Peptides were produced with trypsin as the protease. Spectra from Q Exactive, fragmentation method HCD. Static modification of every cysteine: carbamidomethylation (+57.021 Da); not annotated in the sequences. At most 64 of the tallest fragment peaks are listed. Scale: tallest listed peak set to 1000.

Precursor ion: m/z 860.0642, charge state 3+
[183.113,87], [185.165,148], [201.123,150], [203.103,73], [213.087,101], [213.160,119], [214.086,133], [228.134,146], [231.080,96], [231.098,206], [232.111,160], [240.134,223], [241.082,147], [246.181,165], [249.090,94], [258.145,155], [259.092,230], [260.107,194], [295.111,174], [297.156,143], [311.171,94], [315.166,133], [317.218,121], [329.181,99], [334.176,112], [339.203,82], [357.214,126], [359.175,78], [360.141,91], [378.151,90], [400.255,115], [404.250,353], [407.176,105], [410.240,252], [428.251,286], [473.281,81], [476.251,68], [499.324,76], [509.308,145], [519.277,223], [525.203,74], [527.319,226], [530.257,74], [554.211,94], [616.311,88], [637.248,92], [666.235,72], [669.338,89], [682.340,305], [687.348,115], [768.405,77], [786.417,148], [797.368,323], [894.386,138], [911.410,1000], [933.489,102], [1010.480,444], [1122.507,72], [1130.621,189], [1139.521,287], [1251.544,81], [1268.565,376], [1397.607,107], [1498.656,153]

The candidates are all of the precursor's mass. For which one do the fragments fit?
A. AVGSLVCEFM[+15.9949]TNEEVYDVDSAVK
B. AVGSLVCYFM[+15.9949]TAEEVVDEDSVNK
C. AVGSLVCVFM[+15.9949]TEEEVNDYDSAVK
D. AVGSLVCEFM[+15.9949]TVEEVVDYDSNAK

C, i.e. AVGSLVCVFM[+15.9949]TEEEVNDYDSAVK. Per candidate, the matched b and y ions number 9 for A, 5 for B, 19 for C and 9 for D.

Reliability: near certain
Explained peaks: 246.181 y2; 317.218 y3; 404.250 y4; 519.277 y5; 682.340 y6; 797.368 y7; 911.410 y8; 1010.480 y9; 1139.521 y10; 1268.565 y11; 1397.607 y12; 1498.656 y13; 228.134 b3; 315.166 b4; 428.251 b5; 527.319 b6; 687.348 b7; 786.417 b8; 933.489 b9; 894.386 y8-NH3; 1251.544 y11-NH3; 297.156 b4-H2O; 410.240 b5-H2O; 509.308 b6-H2O; 669.338 b7-H2O; 768.405 b8-H2O; 400.255 a5; 499.324 a6; 183.113 internal SL-H2O; 185.165 internal LV-CO; 201.123 internal SL; 203.103 internal TE-CO; 213.087 internal TE-H2O; 213.160 internal LV; 231.080 internal M[+15.9949]T-H2O; 231.098 internal TE; 232.111 internal VC-CO; 240.134 internal GSL-H2O; 241.082 internal EE-H2O; 249.090 internal M[+15.9949]T; 258.145 internal GSL; 259.092 internal EE; 260.107 internal VC; 295.111 internal FM[+15.9949]; 357.214 internal VGSL; 359.175 internal VCV; 360.141 internal TEE; 407.176 internal CVF; 525.203 internal FM[+15.9949]TE; 554.211 internal CVFM[+15.9949]